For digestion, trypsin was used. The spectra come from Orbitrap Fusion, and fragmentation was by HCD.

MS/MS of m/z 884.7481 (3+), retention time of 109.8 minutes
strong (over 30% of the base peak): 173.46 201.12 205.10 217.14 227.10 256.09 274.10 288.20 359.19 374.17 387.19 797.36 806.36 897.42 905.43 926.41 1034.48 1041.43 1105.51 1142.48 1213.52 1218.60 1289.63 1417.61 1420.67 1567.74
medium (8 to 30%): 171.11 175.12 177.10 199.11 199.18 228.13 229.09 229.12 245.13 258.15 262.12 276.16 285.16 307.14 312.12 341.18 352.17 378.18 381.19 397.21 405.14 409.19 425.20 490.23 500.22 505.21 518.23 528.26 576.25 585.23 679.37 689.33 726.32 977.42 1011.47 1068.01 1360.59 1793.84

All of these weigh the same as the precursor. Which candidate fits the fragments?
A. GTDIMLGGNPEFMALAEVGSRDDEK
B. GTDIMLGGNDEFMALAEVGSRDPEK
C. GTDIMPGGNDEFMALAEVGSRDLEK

Answer: A, GTDIMLGGNPEFMALAEVGSRDDEK.

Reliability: firm
Peak assignments: 171.11 int LG | 199.11 int PE-CO | 201.12 int DI-CO | 217.14 int IM-CO | 227.10 int PE | 228.13 int LGG | 229.09 int GGN | 229.12 int DI | 245.13 int IM | 256.09 b3-H2O | 258.15 y2-H2O | 274.10 b3 | 276.16 y2 | 359.19 a4 | 374.17 int PEF | 387.19 b4 | 490.23 a5 | 500.22 b5-H2O | 505.21 int PEFM | 518.23 b5 | 576.25 int PEFMA | 689.33 int PEFMAL | 806.36 y7 | 897.42 y16 2+ | 905.43 y8 | 1011.47 y19 2+ | 1034.48 y9 | 1068.01 y20 2+ | 1105.51 y10 | 1218.60 y11 | 1289.63 y12 | 1417.61 b14-NH3 | 1420.67 y13 | 1567.74 y14 | 1793.84 y16